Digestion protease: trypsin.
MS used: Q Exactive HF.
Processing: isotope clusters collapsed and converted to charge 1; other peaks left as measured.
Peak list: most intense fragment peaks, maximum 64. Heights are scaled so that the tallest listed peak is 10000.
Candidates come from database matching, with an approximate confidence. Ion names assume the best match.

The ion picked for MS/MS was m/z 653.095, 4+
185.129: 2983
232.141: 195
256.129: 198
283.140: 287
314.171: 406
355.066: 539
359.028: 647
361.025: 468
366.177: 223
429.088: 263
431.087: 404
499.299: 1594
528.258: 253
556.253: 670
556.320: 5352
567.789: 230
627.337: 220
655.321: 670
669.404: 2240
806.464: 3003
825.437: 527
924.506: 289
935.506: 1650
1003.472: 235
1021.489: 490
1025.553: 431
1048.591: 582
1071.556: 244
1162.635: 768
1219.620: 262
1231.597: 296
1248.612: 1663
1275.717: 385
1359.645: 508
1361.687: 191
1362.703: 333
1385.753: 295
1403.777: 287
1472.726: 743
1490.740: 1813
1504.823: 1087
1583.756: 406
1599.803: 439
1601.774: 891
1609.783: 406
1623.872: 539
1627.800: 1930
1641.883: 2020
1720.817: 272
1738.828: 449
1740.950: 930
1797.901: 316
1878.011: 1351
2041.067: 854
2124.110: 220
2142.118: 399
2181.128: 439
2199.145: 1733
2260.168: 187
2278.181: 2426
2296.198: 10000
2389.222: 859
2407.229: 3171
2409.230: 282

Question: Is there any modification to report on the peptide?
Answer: No, nothing to report.

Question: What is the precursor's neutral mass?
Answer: The calculation (m/z − 1.00728) × 4 returns 2608.351 Da.

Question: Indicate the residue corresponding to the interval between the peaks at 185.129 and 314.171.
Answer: Gap 129.042: glutamate (E), residue mass 129.043.

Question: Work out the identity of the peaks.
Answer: 2296.198 y(21); 556.320 y(6); 2407.229 y(22)-H2O; 806.464 y(8); 185.129 b(2); 2278.181 y(21)-H2O; 669.404 y(7); 1641.883 y(15); 2199.145 y(20); 935.506 y(9); 499.299 y(5); 1878.011 y(17); 1504.823 y(14); 1740.950 y(16); 2041.067 y(18); 1162.635 y(11); 556.253 internal PGTYH; 655.321 internal PGTYHV; 1048.591 y(10); 1623.872 y(15)-H2O; 2181.128 y(20)-H2O; 314.171 b(3); 2142.118 y(19); 1275.717 y(12); 1385.753 y(13)-H2O; 1403.777 y(13); 1071.556 y(19)^2+; 2124.110 y(19)-H2O; 256.129 internal PGT; 232.141 y(2)

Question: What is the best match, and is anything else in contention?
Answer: ALEPGTYHVHTQLNIEHIGPGLGR, probability 99%

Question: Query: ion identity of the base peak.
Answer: m/z: 2296.198 | Ion: y(21) | Description: the last 21 residues (PGTYHVHTQLNIEHIGPGLGR), charge 1+